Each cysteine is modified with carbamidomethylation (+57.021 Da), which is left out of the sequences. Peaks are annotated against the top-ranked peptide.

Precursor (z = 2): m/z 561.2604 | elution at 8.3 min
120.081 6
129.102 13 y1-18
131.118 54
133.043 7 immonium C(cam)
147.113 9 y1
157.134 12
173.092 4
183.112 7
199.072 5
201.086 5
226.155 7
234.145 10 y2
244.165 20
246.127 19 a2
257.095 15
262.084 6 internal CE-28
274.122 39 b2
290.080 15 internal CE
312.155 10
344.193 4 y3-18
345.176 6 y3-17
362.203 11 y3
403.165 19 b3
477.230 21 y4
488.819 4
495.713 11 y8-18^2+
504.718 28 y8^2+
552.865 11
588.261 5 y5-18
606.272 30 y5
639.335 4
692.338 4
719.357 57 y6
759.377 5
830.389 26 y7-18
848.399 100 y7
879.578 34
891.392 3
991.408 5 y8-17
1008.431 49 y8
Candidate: LCELEDQSK [99%]
Calculated monoisotopic mass: 1120.5070 Da; Precursor error: -0.7 ppm; Bond coverage: 8 of 8; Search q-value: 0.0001; Observed mass: 1120.506 Da

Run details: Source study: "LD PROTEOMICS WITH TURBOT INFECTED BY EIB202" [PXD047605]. The sample material stems from Scophthalmus maximus. The sample: material: liver lipid droplets; time: 48 hours post-injection; treatment: PBS injection (control). Proteolysis: trypsin. Mass spectrometer Q Exactive HF, fragmentation HCD.